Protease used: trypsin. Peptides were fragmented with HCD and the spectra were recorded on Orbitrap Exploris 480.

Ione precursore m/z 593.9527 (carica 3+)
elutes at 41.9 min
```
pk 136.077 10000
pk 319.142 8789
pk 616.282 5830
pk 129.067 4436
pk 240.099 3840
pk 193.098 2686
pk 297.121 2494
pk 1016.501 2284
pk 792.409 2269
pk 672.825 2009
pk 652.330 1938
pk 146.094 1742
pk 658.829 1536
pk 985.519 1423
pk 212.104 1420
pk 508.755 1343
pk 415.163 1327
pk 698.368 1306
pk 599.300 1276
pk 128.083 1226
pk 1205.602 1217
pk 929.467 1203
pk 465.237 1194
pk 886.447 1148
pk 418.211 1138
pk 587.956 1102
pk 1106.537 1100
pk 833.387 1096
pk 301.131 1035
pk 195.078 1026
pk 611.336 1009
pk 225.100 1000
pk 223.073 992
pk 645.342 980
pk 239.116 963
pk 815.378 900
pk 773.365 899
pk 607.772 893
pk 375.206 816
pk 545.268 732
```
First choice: QQGYSTVSHFNIVHY (0.99)
Mods: none; Formula: C81H114N22O24; Explained intensity: 64%
Assigned peaks: 136.077 (immonium Y); 225.100 (int SH); 239.116 (b2-18); 240.099 (b2-17); 297.121 (b3-17); 301.131 (y2-18); 319.142 (y2); 375.206 (int FNI); 418.211 (y3); 465.237 (y7^2+); 508.755 (y8^2+); 587.956 (precursor-18^3+); 616.282 (b11-18^2+); 645.342 (y5); 652.330 (y11^2+); 672.825 (b12-18^2+); 792.409 (y6); 833.387 (b8-18); 929.467 (y7); 1016.501 (y8)